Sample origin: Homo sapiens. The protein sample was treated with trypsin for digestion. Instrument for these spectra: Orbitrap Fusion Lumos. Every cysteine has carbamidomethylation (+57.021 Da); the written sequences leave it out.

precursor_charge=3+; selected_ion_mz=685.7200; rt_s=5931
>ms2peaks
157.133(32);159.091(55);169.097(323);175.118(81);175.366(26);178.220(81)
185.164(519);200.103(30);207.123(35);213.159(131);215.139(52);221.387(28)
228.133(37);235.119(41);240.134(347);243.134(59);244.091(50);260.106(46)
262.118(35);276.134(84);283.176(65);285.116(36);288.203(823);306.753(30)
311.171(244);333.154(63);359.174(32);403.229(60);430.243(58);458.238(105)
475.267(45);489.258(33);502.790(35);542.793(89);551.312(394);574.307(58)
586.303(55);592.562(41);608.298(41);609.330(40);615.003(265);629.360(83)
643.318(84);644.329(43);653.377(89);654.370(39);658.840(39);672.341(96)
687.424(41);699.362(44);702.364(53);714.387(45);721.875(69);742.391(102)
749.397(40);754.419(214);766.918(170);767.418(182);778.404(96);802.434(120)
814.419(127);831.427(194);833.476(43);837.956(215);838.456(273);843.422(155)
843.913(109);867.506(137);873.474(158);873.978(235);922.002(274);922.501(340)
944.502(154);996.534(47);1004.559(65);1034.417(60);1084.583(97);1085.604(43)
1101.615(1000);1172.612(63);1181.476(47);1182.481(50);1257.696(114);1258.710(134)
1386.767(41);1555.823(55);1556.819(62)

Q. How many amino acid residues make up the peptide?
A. The peptide is 19 residues long.

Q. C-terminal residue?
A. It is arginine (R).

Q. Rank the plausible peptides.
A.
- VIPAAAFQGVPHLTHLDLR [0.99]

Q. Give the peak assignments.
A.
175.12	y1
288.20	y2
403.23	y3
653.38	y5
754.42	y6
867.51	y7
1004.56	y8
502.79	y8++
1101.62	y9
551.31	y9++
1257.70	y11
629.36	y11++
766.92	y13++
802.43	y14++
837.96	y15++
873.47	y16++
922.00	y17++
615.00	y17+++
213.16	b2
1084.58	y9-NH3
542.79	y9-NH3++
185.16	a2
169.10	internal-PA
207.12	internal-PH-CO
215.14	internal-LT
235.12	internal-PH
240.13	internal-PAA
276.13	internal-FQ
311.17	internal-PAAA
333.15	internal-FQG
458.24	internal-PAAAF
489.26	internal-HLTH
767.42	y13++ iso1
838.46	y15++ iso1
873.98	y16++ iso1
922.50	y17++ iso1
1258.71	y11 iso1